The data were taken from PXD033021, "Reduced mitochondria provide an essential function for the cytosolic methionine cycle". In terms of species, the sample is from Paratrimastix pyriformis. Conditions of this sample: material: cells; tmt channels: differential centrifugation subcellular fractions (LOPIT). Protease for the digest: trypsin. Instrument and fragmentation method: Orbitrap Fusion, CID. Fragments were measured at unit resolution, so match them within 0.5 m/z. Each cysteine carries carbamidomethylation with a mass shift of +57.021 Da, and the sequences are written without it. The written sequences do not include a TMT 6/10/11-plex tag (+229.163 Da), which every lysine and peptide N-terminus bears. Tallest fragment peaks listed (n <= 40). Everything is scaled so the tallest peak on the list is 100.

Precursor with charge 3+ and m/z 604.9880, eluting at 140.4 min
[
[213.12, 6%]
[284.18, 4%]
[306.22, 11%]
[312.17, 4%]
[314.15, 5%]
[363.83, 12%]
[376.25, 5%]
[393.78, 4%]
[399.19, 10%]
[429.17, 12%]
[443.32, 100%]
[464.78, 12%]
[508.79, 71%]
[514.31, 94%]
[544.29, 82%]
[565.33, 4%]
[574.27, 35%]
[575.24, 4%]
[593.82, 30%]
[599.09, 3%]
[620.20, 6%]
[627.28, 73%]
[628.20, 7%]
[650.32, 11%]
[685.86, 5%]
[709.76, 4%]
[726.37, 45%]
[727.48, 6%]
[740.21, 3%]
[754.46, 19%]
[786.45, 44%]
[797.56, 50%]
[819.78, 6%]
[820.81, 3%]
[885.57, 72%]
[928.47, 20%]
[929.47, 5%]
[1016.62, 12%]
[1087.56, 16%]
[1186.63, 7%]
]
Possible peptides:
1) NVMPDVMAVLAHMR (high, 99%)
Modified residues: only the fixed ones | Elemental formula: C75[13C]4H134N21[15N]O20S3 | Monoisotopic mass: 1811.9411 Da | Precursor error: +0.6 ppm | Explained intensity: 94% | Bond coverage: 8 of 13 | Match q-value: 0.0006 | Protein match: Glucose-6-phosphate isomerase (GPI, A0SNW8) | Protein positions: 109-122 | Species: Paratrimastix pyriformis | Residues the ladder does not order: N1-M3, P4-D5, A11-H12, M13-R14
Fragment matches:
[
[213.12, 6%] "?"
[284.18, 4%] "?"
[306.22, 11%] "y2"
[312.17, 4%] "?"
[314.15, 5%] "y5++"
[363.83, 12%] "y6++"
[376.25, 5%] "?"
[393.78, 4%] "?"
[399.19, 10%] "y7++"
[429.17, 12%] "?"
[443.32, 100%] "y3 or b2"
[464.78, 12%] "y8++"
[508.79, 71%] "b7++"
[514.31, 94%] "y4"
[544.29, 82%] "b8++"
[565.33, 4%] "?"
[574.27, 35%] "b3"
[575.24, 4%] "b3 isotope"
[593.82, 30%] "b9++"
[599.09, 3%] "precursor-H2O+++"
[620.20, 6%] "y11++"
[627.28, 73%] "y5"
[628.20, 7%] "y5 isotope"
[650.32, 11%] "b10++"
[685.86, 5%] "?"
[709.76, 4%] "?"
[726.37, 45%] "y6"
[727.48, 6%] "y6 isotope"
[740.21, 3%] "?"
[754.46, 19%] "b12++"
[786.45, 44%] "b5"
[797.56, 50%] "y7"
[819.78, 6%] "?"
[820.81, 3%] "?"
[885.57, 72%] "b6"
[928.47, 20%] "y8"
[929.47, 5%] "y8 isotope"
[1016.62, 12%] "b7"
[1087.56, 16%] "b8"
[1186.63, 7%] "b9"
]